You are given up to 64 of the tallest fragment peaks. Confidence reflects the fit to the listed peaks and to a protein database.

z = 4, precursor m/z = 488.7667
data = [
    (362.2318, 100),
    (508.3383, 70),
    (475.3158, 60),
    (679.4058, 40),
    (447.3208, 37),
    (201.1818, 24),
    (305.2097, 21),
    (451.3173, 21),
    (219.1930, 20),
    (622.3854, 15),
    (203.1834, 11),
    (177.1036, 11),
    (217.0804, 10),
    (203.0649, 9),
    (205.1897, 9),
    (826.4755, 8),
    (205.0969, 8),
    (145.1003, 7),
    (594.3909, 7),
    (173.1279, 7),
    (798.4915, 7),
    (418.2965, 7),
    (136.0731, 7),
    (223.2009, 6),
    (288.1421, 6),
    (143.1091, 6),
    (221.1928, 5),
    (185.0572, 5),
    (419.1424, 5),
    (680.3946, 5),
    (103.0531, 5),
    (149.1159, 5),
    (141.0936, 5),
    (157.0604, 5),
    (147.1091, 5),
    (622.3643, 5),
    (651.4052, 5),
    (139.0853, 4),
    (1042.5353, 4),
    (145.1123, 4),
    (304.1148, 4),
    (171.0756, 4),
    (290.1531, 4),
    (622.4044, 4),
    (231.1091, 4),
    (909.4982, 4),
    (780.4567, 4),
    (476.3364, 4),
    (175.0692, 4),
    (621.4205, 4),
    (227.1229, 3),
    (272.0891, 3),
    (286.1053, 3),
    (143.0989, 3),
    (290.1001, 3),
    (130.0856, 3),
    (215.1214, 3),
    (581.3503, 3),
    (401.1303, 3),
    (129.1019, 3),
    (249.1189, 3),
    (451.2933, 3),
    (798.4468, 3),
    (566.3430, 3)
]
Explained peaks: 451.3173 is y1+ +K[iTRAQ8plex]; 508.3383 is y2+ +G; 621.4205 is y3+ +I; 362.2318 is b1+ +[iTRAQ8plex]-G; 475.3158 is b2+ +I; 622.3854 is b3+ +F; 679.4058 is b4+ +G; 826.4755 is b5+ +F; 447.3208 is a2+; 594.3909 is a3+; 175.0692 is internal DS-CO; 177.1036 is internal FG-CO; 203.0649 is internal DS; 205.0969 is internal FG; 217.0804 is internal TD; 304.1148 is internal TDS; 419.1424 is internal TDSD; 305.2097 is cleaved tag
Suggested sequence: [iTRAQ8plex]-GIFGFTDSDSIGK[iTRAQ8plex]
Confidence: 0.99
Mods: an iTRAQ 8-plex tag on the N-terminus and an iTRAQ 8-plex tag on K13
Elemental formula: C74[13C]14H138N20[15N]2O27
Backbone bonds with an ion: 8 of 12
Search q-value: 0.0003
Protein: Tryptophan--tRNA ligase, cytoplasmic (WARS1, A0ABI7XNA1)
Protein positions: 270-282
Organism: Felis catus
Residues whose order the peaks leave open: T6-S10

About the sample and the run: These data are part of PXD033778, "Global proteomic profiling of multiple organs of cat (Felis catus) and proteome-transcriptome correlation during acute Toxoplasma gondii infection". Sample from Felis catus. Recorded for this sample: time: 7 days post-infection. Digestion: trypsin. Spectrometer: TripleTOF 5600.